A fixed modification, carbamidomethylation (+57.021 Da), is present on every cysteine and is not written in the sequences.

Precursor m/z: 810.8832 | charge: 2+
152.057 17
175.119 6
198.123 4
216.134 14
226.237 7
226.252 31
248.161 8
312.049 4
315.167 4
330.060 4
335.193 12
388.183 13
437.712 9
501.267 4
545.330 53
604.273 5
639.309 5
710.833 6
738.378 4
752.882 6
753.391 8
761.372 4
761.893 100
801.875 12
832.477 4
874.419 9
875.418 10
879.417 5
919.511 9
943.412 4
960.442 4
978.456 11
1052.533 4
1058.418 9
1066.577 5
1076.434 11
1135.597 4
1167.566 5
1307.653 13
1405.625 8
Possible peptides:
* SKGDS(ph)FSSSIPLSTK (0.99)
Modifications: phosphorylation on S5
Precursor error: +4.6 ppm
Observed mass: 1619.752 Da
Ion assignments: precursor-H3PO4++ 761.893 | y5 545.330 | b2 216.134 | b4 388.183 | y13-H3PO4 1307.653 | precursor-H2O++ 801.875 | y3 335.193 | b10 1076.434 | b10-H3PO4 978.456 | y9 919.511 | b10-H2O 1058.418 | y2 248.161 | y13 1405.625 | b6-H3PO4 604.273 | y10 1066.577 | y8 832.477 | y11-H3PO4 1135.597 | b2-H2O 198.123

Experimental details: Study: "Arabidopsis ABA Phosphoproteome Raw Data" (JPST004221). The sample comes from Arabidopsis thaliana. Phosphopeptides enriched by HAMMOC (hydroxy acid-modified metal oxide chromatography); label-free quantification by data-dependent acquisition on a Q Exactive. Experimental condition: strain: Col-0; genotype: wild type; material: shoot; treatment: abscisic acid (ABA); dose: 50 µM; time: 90 min; extract: phosphopeptide enrichment (HAMMOC). The proteins had been digested by trypsin. Which instrument and fragmentation? Q Exactive and HCD.